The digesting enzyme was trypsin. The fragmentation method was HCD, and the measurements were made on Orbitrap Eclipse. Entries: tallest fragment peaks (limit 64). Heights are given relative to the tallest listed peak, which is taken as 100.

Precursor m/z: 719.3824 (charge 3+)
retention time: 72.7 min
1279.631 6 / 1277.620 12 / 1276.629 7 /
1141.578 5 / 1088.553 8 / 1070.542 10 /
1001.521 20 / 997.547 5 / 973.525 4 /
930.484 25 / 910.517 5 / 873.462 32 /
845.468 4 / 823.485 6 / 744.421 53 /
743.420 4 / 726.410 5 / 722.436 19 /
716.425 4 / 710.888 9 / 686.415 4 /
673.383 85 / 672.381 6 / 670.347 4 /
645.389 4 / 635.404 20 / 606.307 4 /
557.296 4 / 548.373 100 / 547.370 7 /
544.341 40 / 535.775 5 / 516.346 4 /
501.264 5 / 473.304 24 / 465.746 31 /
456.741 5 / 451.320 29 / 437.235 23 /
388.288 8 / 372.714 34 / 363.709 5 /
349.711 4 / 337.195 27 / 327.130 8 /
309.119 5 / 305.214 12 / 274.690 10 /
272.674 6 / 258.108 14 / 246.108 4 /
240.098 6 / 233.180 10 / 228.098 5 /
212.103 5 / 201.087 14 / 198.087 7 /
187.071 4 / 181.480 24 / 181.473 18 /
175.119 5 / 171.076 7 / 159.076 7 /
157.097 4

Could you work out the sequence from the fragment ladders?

The neutral mass of the precursor (m/z 719.3824, 3+) is 2155.125 Da.

y ladder, read from the C-terminal end, beginning with water plus a proton (19.018):
y1 451.320: +432.302 = K(+304.21)
y2 548.373: +97.053 = P
y3 635.404: +87.031 = S
y4 722.436: +87.032 = S
y5 823.485: +101.049 = T
y6 910.517: +87.032 = S
y7 997.547: +87.030 = S
Step from the final y ion to the whole peptide (MH+): 1158.59 = residues left unassigned

The b series goes from the N-terminus, and its starting value is a proton (1.007):
b2 473.304: +472.297 = a gap that could be A + P, after taking off the terminal +304.21
b3 544.341: +71.037 = A
b4 673.383: +129.042 = E
b5 744.421: +71.038 = A
b6 873.462: +129.041 = E
b7 930.484: +57.022 = G
b8 1001.521: +71.037 = A
b9 1088.553: +87.032 = S

Across the two ladders, b 1088.553 to the complement of y 997.547: 71.04 = A

Together the steps give (472.297 Da)AEAEGASASSTSSPK[TMTpro], with each open stretch written as its mass.

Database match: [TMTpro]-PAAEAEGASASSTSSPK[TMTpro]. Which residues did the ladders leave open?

The gap of 472.297 is [TMTpro]-PA, calculated 472.297.
Calculated mass 2155.125 Da; observed 2155.125 Da.

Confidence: almost certain
Fragment matches:
  451.320 y_1
  548.373 y_2
  274.690 y_2(2+)
  635.404 y_3
  722.436 y_4
  823.485 y_5
  910.517 y_6
  997.547 y_7
  473.304 b_2
  544.341 b_3
  673.383 b_4
  744.421 b_5
  873.462 b_6
  930.484 b_7
  1001.521 b_8
  1088.553 b_9
  726.410 b_5-H2O
  1070.542 b_9-H2O
  1141.578 b_10-H2O
  516.346 a_3
  645.389 a_4
  716.425 a_5
  845.468 a_6
  973.525 a_8
  159.076 int AS
  187.071 int EG
  201.087 int AE
  228.098 int SAS-H2O
  240.098 int AEG-H2O
  246.108 int SAS
  258.108 int AEG
  305.214 whole tag